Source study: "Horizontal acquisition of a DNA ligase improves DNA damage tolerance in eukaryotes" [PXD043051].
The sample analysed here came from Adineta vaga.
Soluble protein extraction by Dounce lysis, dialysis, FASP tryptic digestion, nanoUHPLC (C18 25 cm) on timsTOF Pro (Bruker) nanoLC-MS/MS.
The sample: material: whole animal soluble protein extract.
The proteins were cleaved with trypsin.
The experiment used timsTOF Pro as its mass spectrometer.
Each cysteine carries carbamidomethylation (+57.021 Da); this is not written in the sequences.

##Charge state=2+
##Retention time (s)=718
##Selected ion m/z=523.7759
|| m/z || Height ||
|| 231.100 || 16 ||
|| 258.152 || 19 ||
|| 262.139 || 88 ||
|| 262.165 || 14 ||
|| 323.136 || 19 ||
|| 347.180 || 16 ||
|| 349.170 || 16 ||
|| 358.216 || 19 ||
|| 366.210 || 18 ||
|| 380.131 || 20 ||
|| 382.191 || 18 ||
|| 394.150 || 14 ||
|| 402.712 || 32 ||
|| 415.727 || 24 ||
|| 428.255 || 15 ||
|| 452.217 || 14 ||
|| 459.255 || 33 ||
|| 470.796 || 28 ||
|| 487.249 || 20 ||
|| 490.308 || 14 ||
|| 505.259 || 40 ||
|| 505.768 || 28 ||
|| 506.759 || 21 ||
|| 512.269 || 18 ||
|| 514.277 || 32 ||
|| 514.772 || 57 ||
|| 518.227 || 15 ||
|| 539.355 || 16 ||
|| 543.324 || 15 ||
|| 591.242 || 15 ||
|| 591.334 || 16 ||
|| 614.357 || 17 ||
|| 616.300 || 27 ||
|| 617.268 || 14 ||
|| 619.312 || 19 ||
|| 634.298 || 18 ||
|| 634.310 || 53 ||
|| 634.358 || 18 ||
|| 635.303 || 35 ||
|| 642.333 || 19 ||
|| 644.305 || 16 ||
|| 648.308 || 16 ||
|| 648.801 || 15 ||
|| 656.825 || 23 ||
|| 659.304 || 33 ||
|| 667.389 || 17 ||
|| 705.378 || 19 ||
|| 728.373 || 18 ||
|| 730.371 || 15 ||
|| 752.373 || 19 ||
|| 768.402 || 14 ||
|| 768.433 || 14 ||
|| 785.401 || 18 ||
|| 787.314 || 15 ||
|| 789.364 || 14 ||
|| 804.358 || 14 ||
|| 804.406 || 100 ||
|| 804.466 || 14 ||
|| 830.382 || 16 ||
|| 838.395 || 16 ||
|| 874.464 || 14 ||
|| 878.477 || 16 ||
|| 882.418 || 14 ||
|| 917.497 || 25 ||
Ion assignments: 804.406 (y7), 262.139 (y2), 514.772 (precursor-H2O(2+)), 634.310 (y5), 505.259 (y4), 459.255 (y8(2+)), 402.712 (y7(2+)), 616.300 (y5-H2O), 917.497 (y8), 487.249 (y4-H2O), 785.401 (b7), 730.371 (y6-NH3), 617.268 (y5-NH3), 882.418 (b8-H2O)
Call: ELGLEKDDK, probability 0.90
Formula: C44H75N11O18
Monoisotopic mass: 1045.5292 Da
Mass error: +7.7 ppm
Explained intensity: 37%
Cleavages seen: 5 of 8
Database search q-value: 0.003
Measured neutral mass: 1045.537 Da
Stretches of unproven order: G3-L4, K6-D7, D8-K9